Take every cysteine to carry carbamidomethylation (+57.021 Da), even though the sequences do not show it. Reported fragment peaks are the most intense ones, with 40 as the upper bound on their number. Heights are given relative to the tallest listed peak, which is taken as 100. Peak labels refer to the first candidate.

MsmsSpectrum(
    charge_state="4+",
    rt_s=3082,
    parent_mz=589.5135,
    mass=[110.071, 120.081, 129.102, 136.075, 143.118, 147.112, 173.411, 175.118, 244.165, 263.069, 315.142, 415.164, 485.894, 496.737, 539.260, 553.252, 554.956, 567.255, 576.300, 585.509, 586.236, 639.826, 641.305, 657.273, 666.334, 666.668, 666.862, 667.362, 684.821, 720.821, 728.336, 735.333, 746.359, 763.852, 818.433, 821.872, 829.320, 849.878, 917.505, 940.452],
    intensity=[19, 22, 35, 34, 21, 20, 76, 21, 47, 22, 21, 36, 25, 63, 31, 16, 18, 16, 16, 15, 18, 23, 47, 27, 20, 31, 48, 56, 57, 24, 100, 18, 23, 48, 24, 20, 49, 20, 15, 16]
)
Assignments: 728.336 y13++, 684.821 y12++, 829.320 b10+, 763.852 y14++, 641.305 y11++, 415.164 b10++, 136.075 Imm-Y, 539.260 y9++, 657.273 b8+, 485.894 y13+++, 120.081 Imm-F, 175.118 y1+, 849.878 y16++, 110.071 Imm-H, 586.236 b7+, 940.452 y8+
Candidate: GGHGYGGAGDASSGFHGGHFVHMR
P(correct): 90%
Theoretical neutral mass: 2354.0148 Da | Error: +4.3 ppm | Bonds covered: 9 of 23 | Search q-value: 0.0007 | From protein: Heterogeneous nuclear ribonucleoprotein H3 (HNRNPH3, P31942) | Taxon: Homo sapiens | Precursor neutral mass: 2354.025 Da | Cleavage: one end was not made by the enzyme | Stretches of unproven order: G1-G7, G9-D10, G14-F15, G17-M23

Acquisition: The sample was obtained from Homo sapiens. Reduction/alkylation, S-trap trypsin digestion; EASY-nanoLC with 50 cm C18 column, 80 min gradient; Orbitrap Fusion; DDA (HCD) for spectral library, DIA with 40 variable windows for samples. Proteins were cut into peptides with trypsin. How were the spectra acquired? On Orbitrap Fusion, using HCD.